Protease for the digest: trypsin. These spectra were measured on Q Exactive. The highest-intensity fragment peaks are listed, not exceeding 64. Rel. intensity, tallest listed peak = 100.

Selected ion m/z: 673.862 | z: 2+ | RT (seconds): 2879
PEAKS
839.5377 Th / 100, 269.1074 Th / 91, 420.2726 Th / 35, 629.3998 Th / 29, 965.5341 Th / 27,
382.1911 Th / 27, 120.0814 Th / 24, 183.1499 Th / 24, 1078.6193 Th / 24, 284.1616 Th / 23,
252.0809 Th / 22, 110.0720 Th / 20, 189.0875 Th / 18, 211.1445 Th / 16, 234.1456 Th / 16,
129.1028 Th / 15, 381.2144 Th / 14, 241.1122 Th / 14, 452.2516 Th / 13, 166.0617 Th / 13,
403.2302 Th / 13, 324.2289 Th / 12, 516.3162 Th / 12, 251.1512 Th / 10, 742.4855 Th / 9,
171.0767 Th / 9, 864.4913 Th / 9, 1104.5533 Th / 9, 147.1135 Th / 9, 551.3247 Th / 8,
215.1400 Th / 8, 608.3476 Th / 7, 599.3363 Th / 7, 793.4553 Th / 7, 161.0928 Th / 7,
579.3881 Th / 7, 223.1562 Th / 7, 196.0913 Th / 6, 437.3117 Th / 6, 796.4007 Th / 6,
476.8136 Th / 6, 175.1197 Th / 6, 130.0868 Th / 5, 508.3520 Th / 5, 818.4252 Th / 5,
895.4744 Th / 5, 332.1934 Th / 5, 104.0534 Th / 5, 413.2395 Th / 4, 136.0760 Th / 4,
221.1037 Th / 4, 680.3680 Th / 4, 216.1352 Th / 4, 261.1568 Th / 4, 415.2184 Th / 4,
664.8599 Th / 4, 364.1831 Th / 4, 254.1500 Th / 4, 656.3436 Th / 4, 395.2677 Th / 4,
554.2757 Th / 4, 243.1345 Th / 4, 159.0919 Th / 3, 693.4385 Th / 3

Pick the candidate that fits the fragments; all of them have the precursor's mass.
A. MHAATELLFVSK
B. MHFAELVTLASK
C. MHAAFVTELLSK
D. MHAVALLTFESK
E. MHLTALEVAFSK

Candidate E, MHLTALEVAFSK. Match counts for b and y ions: 5 for A, 5 for B, 5 for C, 5 for D and 16 for E.

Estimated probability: 0.99
Peak labels: 269.1074 [b2], 965.5341 [y9], 382.1911 [b3], 120.0814 [Imm-F], 1078.6193 [y10], 110.0720 [Imm-H], 234.1456 [y2], 129.1028 [y1-H2O], 381.2144 [y3], 241.1122 [a2], 452.2516 [y4], 251.1512 [int HL], 864.4913 [y8], 147.1135 [y1], 551.3247 [y5], 215.1400 [int LT], 608.3476 [y11^2+], 599.3363 [y11-H2O^2+], 793.4553 [y7], 223.1562 [int HL-CO], 796.4007 [b7], 130.0868 [y1-NH3], 895.4744 [b8], 104.0534 [Imm-M], 413.2395 [int ALEV], 680.3680 [y6], 216.1352 [y2-H2O], 415.2184 [int TALE], 664.8599 [precursor-H2O^2+], 364.1831 [b3-H2O], 554.2757 [b5], 243.1345 [int LE]